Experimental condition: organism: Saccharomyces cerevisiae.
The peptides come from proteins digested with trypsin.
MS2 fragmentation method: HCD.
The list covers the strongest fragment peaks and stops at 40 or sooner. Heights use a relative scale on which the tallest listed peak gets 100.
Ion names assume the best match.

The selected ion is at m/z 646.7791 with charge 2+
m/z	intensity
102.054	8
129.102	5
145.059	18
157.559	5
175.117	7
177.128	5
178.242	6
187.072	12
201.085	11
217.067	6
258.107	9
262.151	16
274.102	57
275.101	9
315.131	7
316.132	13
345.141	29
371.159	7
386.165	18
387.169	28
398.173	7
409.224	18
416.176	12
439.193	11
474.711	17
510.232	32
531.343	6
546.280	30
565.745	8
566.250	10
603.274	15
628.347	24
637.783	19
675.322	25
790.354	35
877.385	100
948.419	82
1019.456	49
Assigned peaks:
175.117  y1 +R
262.151  y2 +S
409.224  y3 +F
546.280  y4 +H
675.322  y5 +E
790.354  y6 +D
877.385  y7 +S
439.193  y7++
948.419  y8 +A
474.711  y8++
1019.456  y9 +A
510.232  y9++
603.274  y11++ +GE
145.059  b2 +SG
274.102  b3 +E
345.141  b4 +A
416.176  b5 +A
387.169  y6-NH3++
565.745  y10-H2O++
398.173  b5-H2O
637.783  precursor-H2O++
187.072  int GE
201.085  int EA
258.107  int GEA
102.054  E immonium
566.250  y10-H2O++ 13C
Top hit: SGEAASDEHFSR (99%)
Modified residues: none
Monoisotopic mass: 1291.5429 Da
Precursor mass error: +0.6 ppm
Bonds covered: 11 of 11
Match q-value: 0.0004
Residues the ladder does not order: none